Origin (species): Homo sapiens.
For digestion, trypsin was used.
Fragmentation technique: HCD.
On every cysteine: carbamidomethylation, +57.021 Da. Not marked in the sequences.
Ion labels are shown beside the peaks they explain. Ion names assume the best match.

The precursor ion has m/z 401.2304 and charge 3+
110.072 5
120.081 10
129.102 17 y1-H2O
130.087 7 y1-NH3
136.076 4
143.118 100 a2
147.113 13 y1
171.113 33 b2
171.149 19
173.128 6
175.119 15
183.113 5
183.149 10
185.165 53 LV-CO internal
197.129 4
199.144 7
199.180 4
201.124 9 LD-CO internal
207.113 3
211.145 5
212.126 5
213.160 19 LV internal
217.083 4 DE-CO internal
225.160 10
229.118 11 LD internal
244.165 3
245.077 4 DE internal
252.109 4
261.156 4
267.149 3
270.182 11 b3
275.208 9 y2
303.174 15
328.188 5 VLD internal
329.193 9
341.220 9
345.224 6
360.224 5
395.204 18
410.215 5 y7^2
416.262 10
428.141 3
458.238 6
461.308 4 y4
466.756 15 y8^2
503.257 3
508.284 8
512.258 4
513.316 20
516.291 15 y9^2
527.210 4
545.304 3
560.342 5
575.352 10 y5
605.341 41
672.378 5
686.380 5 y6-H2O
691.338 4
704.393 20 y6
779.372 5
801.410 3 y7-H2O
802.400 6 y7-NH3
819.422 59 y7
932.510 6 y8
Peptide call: GLVLDENSVKK (confidence 0.99)
PTMs: none
Theoretical neutral mass: 1200.6714 Da
Share of listed intensity explained: 59%
Cleavages seen: 8 of 10